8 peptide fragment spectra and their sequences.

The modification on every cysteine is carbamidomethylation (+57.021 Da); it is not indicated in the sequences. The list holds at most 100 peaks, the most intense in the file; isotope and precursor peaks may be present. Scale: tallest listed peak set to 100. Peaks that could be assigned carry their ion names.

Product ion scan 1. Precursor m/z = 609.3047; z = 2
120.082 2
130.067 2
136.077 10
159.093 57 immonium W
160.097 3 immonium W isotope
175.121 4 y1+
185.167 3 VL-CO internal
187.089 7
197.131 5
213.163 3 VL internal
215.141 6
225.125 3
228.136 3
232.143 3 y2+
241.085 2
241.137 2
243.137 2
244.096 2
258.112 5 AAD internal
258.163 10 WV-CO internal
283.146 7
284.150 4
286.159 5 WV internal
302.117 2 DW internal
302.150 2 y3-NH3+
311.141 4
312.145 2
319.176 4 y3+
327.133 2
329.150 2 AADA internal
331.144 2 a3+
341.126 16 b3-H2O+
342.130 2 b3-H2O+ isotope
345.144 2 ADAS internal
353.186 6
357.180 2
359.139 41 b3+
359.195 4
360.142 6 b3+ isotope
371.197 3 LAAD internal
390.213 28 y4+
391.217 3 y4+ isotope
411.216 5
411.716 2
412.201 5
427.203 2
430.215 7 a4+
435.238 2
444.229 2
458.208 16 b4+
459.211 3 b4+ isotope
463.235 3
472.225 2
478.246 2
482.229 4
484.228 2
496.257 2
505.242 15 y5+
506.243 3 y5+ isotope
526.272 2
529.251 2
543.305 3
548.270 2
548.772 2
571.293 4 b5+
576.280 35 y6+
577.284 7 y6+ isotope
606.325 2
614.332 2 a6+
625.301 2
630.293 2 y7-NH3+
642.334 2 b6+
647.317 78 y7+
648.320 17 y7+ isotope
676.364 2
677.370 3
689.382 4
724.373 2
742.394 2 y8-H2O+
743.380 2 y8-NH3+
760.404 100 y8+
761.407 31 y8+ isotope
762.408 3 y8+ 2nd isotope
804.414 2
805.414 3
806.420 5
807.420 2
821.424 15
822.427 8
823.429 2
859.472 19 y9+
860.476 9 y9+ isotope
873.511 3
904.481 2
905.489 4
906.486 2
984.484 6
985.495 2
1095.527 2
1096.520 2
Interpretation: GDWVLAADASGR
Confidence in the match: almost certain
Error: +9.2 ppm | Organism: Homo sapiens | Order not shown by the fragments: G1-W3

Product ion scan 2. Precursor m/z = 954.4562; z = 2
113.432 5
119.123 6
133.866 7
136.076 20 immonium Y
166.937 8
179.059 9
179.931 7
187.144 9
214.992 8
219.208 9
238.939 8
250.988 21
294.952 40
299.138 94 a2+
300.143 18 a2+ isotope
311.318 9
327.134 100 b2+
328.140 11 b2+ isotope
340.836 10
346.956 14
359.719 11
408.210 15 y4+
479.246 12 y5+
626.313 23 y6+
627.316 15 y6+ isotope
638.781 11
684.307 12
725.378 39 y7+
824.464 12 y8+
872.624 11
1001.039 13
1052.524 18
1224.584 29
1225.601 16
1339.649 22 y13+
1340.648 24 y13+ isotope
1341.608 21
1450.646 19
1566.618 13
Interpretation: YYLQDGDLDVVFASSSK picked at isotope +1
Confidence in the match: highly likely
Organism: Homo sapiens | Order not shown by the fragments: L3-Q4, D5-D9, S14-K17

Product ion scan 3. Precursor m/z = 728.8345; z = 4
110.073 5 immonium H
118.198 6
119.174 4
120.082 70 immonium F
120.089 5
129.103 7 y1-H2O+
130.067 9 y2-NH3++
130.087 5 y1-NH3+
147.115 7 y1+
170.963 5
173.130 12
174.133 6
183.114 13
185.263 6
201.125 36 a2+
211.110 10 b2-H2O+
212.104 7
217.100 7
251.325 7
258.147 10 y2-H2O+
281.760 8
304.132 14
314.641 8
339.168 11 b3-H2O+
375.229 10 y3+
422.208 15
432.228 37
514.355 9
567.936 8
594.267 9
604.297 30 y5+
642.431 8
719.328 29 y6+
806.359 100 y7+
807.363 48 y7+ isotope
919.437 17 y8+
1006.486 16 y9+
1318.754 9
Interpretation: EVQTAM(ox)QISHSWEESFSLSDNDVEK
Confidence in the match: highly likely
Error: +9.3 ppm | Organism: Homo sapiens | Order not shown by the fragments: E1-F16, N21-D22, V23-E24

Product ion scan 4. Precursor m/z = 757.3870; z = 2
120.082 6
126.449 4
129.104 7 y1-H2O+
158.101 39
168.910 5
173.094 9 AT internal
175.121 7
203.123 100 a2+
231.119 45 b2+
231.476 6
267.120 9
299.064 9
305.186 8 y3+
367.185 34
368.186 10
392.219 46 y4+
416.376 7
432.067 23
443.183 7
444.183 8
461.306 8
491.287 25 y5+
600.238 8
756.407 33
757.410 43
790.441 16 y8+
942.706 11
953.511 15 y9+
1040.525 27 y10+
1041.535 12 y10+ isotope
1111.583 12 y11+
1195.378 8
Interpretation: MVATASYEAVVSGTK
Confidence in the match: almost certain
Error: +6.6 ppm | Organism: Homo sapiens | Order not shown by the fragments: M1-V2, A3-T4, E8-V10, G13-K15

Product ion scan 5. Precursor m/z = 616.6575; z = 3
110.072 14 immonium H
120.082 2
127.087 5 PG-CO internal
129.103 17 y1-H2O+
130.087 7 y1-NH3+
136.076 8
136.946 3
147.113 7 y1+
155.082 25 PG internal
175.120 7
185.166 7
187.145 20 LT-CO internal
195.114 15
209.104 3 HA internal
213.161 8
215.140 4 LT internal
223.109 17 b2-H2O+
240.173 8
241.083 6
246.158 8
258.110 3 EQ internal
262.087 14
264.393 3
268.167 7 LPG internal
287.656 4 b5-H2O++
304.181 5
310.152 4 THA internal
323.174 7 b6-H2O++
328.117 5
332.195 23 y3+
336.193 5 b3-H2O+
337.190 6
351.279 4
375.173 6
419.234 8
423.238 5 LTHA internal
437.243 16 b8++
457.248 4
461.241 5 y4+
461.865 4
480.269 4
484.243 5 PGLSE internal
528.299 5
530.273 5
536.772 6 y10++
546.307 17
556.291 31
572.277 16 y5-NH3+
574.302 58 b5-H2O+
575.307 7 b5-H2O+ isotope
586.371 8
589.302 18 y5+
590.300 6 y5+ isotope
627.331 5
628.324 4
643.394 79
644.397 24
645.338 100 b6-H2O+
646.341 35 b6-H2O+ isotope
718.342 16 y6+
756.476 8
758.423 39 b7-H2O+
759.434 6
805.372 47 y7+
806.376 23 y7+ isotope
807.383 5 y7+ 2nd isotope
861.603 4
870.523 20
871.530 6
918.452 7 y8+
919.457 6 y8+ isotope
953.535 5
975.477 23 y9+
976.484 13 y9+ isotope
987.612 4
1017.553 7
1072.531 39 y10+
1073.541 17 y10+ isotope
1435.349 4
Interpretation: (ac)-TPLTHALPGLSEQEGQK
Confidence in the match: almost certain
Error: +4.4 ppm | Organism: Homo sapiens | Order not shown by the fragments: T1-L7, G15-Q16

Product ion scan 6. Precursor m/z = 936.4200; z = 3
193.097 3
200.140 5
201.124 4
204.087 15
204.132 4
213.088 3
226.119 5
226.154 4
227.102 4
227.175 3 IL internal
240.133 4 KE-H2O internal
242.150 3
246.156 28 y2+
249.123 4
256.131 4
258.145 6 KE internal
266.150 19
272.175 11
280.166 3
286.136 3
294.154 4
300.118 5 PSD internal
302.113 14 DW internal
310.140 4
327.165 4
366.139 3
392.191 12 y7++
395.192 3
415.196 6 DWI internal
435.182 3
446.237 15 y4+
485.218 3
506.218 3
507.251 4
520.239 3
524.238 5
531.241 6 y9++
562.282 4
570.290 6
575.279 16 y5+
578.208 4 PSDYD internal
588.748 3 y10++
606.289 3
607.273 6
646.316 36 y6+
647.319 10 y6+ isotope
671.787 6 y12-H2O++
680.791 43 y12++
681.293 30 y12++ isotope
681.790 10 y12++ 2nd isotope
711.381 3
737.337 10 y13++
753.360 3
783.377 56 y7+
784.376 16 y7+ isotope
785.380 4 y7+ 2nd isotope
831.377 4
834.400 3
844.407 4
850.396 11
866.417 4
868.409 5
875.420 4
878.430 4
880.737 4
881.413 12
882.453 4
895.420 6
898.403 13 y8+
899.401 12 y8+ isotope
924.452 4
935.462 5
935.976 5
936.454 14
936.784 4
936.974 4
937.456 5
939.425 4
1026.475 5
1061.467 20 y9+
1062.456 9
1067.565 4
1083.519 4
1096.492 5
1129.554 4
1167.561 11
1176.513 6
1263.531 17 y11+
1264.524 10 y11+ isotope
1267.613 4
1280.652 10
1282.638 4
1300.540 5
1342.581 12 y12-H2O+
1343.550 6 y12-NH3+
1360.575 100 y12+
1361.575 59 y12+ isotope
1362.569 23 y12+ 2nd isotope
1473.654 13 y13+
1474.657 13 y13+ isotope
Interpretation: (ac)-M(ox)DKEETKDWILPSDYDHAEAEAR
Confidence in the match: almost certain
Error: -0.4 ppm | Organism: Homo sapiens | Order not shown by the fragments: M1-I10, A20-E21, A22-R23

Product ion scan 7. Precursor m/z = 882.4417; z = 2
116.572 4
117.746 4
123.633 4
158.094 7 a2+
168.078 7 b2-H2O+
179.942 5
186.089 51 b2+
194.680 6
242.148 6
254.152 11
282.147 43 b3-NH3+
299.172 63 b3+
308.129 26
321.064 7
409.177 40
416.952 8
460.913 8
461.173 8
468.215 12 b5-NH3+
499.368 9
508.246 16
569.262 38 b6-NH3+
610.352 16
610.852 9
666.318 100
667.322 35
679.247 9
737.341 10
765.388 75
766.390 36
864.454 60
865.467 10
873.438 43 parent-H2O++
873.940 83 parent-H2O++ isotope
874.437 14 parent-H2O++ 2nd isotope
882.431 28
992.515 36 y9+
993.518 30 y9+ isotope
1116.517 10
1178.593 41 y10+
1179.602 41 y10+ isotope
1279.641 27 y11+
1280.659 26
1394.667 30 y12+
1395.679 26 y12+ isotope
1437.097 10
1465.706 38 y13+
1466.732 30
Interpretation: QGIADTWQ(deam)VVGTVTCK
Confidence in the match: highly likely
Error: +7.3 ppm | Organism: Homo sapiens | Order not shown by the fragments: Q1-G2, Q8-K16

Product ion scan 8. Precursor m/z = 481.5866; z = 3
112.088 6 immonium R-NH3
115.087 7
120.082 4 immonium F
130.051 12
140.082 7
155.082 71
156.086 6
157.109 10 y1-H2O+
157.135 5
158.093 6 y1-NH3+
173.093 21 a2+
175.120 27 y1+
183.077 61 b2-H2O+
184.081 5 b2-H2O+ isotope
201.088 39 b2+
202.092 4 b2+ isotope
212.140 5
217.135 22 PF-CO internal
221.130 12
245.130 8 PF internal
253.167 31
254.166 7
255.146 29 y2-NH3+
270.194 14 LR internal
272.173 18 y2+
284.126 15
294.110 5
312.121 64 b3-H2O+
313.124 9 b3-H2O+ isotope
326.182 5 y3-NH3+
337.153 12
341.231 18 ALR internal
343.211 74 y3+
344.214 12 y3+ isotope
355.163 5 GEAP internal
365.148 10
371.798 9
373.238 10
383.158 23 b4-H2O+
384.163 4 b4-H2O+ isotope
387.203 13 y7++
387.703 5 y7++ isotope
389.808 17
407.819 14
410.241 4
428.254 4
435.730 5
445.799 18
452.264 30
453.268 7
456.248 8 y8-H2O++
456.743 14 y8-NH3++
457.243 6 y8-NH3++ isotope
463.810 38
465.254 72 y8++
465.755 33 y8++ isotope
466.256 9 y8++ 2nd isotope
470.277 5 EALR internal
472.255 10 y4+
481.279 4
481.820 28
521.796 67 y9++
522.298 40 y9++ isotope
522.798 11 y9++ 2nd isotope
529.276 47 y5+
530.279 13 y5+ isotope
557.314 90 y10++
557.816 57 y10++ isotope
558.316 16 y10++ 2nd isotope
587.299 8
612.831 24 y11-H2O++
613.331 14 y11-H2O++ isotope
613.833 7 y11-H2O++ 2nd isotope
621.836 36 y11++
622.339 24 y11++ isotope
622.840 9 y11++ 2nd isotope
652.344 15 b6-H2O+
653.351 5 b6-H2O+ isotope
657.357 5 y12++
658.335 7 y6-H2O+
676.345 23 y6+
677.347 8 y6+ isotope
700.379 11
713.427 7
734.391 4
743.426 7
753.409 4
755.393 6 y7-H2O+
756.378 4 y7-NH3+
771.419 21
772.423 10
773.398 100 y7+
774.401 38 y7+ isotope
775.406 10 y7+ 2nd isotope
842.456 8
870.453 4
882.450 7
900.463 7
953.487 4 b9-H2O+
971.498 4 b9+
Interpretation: Q(deam)AEALRPFGEAPR
Confidence in the match: almost certain
Error: +4.6 ppm | Organism: Homo sapiens | Order not shown by the fragments: none

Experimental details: Species: Homo sapiens. enzyme=trypsin. Fragment ions were generated by HCD.